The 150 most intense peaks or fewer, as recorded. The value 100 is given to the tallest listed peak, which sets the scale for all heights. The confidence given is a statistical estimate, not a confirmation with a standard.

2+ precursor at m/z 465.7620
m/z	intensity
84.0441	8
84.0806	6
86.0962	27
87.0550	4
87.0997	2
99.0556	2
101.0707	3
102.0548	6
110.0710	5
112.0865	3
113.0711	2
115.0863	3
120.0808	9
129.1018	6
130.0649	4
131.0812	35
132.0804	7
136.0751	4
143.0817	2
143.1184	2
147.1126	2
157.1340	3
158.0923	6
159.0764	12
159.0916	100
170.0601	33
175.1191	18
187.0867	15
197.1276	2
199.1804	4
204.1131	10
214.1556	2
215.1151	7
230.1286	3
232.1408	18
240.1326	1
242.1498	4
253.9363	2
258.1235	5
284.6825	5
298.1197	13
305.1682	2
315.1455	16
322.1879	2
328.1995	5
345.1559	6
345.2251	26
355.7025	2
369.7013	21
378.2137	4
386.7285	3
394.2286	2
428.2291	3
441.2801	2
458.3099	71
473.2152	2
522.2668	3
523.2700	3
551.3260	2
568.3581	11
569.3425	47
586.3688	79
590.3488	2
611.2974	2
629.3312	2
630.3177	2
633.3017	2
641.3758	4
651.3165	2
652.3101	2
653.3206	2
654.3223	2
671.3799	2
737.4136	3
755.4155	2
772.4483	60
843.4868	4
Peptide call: SAWQLLGR
P(correct): 0.99
Next best: nothing close
PTMs: none
Formula: C42H67N13O11
Calculated mass: 929.5083 Da
Error: +1.2 ppm
Share of listed intensity explained: 72%
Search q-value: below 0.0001
Source protein: Coatomer protein complex, subunit alpha, putative (TGME49_240650, A0A125YGM1)
Organism: Toxoplasma gondii
Residues whose order the peaks leave open: none
Assignments: 84.0441 -> Imm-Q-NH3, 86.0962 -> Imm-L/I, 87.0997 -> Imm-L/I isotope, 101.0707 -> Imm-Q, 112.0865 -> Imm-R-NH3, 131.0812 -> a2, 158.0923 -> y1-NH3, 159.0764 -> b2, 159.0916 -> Imm-W, 175.1191 -> y1, 214.1556 -> internal-QL-CO, 215.1151 -> y2-NH3, 230.1286 -> internal-AW-CO, 232.1408 -> y2, 242.1498 -> internal-QL, 258.1235 -> internal-AW, 315.1455 -> internal-WQ, 328.1995 -> y3-NH3, 345.1559 -> b3, 345.2251 -> y3, 378.2137 -> y6-NH3 2+, 386.7285 -> y6 2+, 428.2291 -> internal-WQL, 441.2801 -> y4-NH3, 458.3099 -> y4, 473.2152 -> b4, 569.3425 -> y5-NH3, 586.3688 -> y5, 755.4155 -> y6-NH3, 772.4483 -> y6, 843.4868 -> y7

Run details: The sample analysed here came from Toxoplasma gondii ME49. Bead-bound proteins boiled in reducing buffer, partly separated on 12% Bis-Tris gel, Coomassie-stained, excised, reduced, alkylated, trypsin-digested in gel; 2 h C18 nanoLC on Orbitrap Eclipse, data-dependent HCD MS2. Conditions of this sample: strain: ME49; extract: in-gel tryptic digest. Digestion of the proteins employed trypsin. These spectra were measured on Orbitrap Eclipse.